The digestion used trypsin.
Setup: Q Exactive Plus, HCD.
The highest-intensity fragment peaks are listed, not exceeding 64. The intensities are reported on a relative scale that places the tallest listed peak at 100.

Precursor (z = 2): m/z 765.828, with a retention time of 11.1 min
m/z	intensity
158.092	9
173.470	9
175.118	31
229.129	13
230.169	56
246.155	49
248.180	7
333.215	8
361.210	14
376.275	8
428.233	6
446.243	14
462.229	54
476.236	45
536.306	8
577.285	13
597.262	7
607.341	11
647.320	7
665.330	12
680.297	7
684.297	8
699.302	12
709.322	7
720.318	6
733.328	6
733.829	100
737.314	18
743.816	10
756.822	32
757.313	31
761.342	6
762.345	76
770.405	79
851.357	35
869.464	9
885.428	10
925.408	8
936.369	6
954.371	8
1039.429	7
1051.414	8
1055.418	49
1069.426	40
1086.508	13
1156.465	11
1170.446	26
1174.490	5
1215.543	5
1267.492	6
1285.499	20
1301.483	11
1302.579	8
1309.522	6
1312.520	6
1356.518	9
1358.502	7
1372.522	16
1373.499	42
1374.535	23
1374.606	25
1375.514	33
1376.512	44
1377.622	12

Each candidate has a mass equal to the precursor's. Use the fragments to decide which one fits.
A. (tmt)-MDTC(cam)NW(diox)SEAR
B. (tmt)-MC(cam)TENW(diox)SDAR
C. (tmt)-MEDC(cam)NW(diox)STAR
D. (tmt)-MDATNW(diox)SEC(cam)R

A, that is, (tmt)-MDTC(cam)NW(diox)SEAR. Matched b and y ions stand at 15 for A, 6 for B, 6 for C and 6 for D.

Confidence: fairly confident
Peak identities: 158.092 (y1-17), 175.118 (y1), 229.129 (y2-17), 230.169 (cleaved tag), 246.155 (y2), 333.215 (a1), 361.210 (b1), 462.229 (y4), 476.236 (b2), 577.285 (b3), 680.297 (y5), 709.322 (a4), 737.314 (b4), 756.822 (prec-18^2+), 757.313 (prec-17^2+), 851.357 (b5), 936.369 (y7-18), 954.371 (y7), 1051.414 (b6-18), 1055.418 (y8), 1069.426 (b6), 1156.465 (b7), 1170.446 (y9), 1267.492 (b8-18), 1285.499 (b8)